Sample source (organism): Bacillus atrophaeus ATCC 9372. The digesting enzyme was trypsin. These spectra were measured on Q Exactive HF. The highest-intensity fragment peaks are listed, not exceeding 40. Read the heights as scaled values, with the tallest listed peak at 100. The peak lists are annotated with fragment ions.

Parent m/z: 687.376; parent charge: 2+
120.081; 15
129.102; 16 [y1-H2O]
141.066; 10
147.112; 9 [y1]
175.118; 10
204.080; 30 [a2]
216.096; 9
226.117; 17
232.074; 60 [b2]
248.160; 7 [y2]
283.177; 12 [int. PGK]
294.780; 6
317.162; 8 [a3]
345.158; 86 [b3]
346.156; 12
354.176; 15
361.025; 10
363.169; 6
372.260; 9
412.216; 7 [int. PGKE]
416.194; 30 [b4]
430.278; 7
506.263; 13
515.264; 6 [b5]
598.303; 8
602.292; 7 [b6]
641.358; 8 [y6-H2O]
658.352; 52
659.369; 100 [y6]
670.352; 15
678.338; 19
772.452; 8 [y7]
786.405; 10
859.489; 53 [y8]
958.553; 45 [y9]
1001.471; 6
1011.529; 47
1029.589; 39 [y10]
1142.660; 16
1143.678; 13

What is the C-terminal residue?
K (lysine).

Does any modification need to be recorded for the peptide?
Yes. The peptide carries the following: carbamidomethylation on C1.

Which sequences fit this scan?
1) C[Carbamidomethyl]ALAVSIPGKETK (confident)

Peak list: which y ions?
y1, y2, y6, y7, y8, y9 and y10.

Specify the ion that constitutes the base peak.
The peak at m/z 659.369 is assigned to y6, which represents the last 6 residues (PGKETK), charge 1+.

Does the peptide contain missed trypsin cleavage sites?
The enzyme failed to cut after K10, giving a count of 1.